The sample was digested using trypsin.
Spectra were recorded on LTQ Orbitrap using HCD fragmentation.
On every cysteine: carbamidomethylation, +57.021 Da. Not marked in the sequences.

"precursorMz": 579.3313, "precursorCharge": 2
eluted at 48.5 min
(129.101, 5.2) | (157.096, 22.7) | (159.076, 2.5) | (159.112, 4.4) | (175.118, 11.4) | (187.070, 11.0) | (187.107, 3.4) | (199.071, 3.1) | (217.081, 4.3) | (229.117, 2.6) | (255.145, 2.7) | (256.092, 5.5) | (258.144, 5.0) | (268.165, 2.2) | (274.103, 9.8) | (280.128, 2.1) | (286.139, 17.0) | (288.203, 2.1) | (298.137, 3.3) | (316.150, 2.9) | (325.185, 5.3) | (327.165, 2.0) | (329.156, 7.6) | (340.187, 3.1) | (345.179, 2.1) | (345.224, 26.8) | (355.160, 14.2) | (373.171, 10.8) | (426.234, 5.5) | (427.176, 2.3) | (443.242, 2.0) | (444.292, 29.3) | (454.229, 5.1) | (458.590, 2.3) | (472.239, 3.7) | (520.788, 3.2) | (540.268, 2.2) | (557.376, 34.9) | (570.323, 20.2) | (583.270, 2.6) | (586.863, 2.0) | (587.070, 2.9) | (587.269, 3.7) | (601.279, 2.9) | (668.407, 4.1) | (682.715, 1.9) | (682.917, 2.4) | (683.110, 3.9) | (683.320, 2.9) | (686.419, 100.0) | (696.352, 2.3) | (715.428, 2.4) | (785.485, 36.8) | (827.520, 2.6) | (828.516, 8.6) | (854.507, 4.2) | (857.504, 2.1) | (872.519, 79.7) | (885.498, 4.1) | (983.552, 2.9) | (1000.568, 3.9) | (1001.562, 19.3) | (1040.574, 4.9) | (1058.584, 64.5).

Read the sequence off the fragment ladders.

The precursor's neutral mass is 1156.648 Da, given m/z 579.3313 and charge 2+.

y series, C-terminal end first, starting from the mass of water plus a proton (19.018):
y1 175.118: +156.100 = R
y2 288.203: +113.085 = L/I
y3 345.224: +57.021 = G
y4 444.292: +99.068 = V
y5 557.376: +113.084 = L/I
y6 686.419: +129.043 = E
y7 785.485: +99.066 = V
y8 872.519: +87.034 = S
y9 1001.562: +129.043 = E
y10 1058.584: +57.022 = G
Spacing between the final y ion and MH+: 99.07 = V

Series: b; read from: N-terminus; start: a proton (1.007):
b ion 157.096: +156.089 = a gap that may be R, or G + V (this step gives no order)
b ion 286.139: +129.043 = E
b ion 373.171: +87.032 = S
b ion 472.239: +99.068 = V
b ion 601.279: +129.040 = E

Peptide matched to the spectrum: VGESVEIVGIR, computed mass 1156.645 Da. The mass differences alone cannot distinguish L from I.

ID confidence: 0.99
Fragment matches:
- 175.118: y1
- 288.203: y2
- 345.224: y3
- 444.292: y4
- 557.376: y5
- 686.419: y6
- 785.485: y7
- 872.519: y8
- 1001.562: y9
- 1058.584: y10
- 157.096: b2
- 286.139: b3
- 373.171: b4
- 472.239: b5
- 601.279: b6
- 668.407: y6-H2O
- 854.507: y8-H2O
- 1040.574: y10-H2O
- 520.788: y10-H2O^2
- 355.160: b4-H2O
- 454.229: b5-H2O
- 583.270: b6-H2O
- 696.352: b7-H2O
- 129.101: a2
- 258.144: a3
- 345.179: a4
- 570.323: prec-H2O^2
- 159.076: internal-GE-CO
- 159.112: internal-SV-CO
- 187.070: internal-GE
- 187.107: internal-SV
- 199.071: internal-ES-H2O
- 217.081: internal-ES
- 229.117: internal-VE
- 256.092: internal-GES-H2O
- 274.103: internal-GES
- 298.137: internal-ESV-H2O
- 316.150: internal-ESV